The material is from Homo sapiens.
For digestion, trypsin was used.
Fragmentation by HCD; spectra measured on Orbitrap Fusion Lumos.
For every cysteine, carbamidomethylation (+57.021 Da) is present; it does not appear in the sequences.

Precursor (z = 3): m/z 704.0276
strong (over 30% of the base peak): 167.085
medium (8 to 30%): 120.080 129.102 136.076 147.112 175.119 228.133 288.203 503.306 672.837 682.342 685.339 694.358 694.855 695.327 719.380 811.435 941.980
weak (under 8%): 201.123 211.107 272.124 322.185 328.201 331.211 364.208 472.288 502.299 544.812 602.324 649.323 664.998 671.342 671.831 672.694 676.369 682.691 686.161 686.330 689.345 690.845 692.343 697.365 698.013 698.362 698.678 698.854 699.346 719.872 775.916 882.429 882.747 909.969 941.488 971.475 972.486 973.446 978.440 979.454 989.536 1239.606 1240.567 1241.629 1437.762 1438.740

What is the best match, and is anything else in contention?
VQNM[Oxidation]ALYADVGGKQFPVTR, 0.99

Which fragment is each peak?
[(120.080, "F immonium"), (136.076, "Y immonium"), (175.119, "y1+"), (211.107, "b2-NH3+"), (228.133, "b2+"), (272.124, "internal-DVG"), (472.288, "y4+"), (544.812, "y10++"), (602.324, "y11++"), (682.342, "b13++"), (682.691, "p-CH4SO+++"), (698.013, "p-H2O+++"), (698.362, "p-NH3+++"), (719.380, "y13++"), (775.916, "y14++"), (811.435, "y15++"), (941.980, "y17++"), (989.536, "y9+"), (1437.762, "y13+")]

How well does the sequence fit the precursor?
Taking 704.0298 as the calculated m/z, the error equals -3.2 ppm.

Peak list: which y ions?
y1, y4, y9, y10, y11, y13, y14, y15 and y17.

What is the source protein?
Translocon-associated protein subunit delta (SSR4, P51571), residues 61 to 79.

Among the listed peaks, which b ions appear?
b2 and b13.